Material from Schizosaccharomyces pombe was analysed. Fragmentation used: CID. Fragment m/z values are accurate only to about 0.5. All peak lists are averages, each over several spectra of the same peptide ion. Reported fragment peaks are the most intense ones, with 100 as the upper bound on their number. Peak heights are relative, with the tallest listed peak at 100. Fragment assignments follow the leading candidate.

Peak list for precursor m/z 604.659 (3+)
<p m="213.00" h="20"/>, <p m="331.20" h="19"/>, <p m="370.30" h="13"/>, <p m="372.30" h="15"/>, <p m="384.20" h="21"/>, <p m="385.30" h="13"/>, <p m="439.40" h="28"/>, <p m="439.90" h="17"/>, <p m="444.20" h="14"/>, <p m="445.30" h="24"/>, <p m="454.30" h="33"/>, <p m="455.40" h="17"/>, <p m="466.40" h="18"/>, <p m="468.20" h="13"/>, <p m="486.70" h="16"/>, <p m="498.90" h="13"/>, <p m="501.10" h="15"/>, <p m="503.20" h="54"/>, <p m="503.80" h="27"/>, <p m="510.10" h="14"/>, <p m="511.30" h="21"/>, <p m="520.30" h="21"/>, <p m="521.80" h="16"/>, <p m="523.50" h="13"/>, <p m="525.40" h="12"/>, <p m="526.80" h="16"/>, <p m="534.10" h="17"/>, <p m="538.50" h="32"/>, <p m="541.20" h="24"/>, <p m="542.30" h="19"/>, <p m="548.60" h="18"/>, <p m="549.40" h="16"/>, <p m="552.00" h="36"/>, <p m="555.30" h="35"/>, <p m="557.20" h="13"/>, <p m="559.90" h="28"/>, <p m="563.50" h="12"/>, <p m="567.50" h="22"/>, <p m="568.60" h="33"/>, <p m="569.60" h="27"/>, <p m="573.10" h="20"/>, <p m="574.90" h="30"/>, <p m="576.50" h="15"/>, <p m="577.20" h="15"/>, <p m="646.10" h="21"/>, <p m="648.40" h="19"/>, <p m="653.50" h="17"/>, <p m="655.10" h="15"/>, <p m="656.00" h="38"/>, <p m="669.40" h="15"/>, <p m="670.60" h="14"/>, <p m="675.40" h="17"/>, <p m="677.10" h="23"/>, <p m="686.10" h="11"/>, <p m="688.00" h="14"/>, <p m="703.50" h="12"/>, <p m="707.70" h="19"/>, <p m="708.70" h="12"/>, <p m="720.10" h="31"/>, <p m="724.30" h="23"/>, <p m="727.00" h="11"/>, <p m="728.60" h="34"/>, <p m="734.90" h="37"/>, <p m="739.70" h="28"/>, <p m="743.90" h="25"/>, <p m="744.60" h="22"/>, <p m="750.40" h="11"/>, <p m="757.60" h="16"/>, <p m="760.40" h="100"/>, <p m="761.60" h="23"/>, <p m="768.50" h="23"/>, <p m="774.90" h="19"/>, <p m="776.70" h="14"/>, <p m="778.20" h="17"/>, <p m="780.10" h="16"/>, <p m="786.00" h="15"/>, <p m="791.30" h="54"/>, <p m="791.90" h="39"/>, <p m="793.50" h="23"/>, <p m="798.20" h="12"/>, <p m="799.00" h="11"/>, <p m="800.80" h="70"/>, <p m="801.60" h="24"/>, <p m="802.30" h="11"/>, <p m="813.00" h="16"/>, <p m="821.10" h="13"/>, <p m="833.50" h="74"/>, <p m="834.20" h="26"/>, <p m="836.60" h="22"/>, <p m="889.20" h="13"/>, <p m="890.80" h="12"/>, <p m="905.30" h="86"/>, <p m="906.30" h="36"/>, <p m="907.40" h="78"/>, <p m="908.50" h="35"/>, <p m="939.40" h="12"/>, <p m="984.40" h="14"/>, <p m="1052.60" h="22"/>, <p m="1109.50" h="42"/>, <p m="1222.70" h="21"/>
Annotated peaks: {"y4": 503.20, "y7 +GLS": 760.40, "y8 +F": 907.40, "y8++": 454.30, "y10++ +DI": 568.60, "y13++ +GFM[Oxidation]": 743.90, "y14++ +I": 800.80, "b2 +VL": 213.00, "b8": 905.30, "b9++ +F": 526.80, "b10 +G": 1109.50, "b10++": 555.30, "b15++": 833.50, "y7 M+1": 761.60, "b8 M+1": 906.30, "y8 M+1": 908.50}
Top candidate: VLIGFM[Oxidation]DIFGLSDQIK
Certainty: secure
PTMs: oxidation on M6
Monoisotopic mass: 1810.9539 Da
Protein's organism: Schizosaccharomyces pombe
Order taken from the database: V1-L2, G4-M6, D7-I8, L11-S12, D13-I15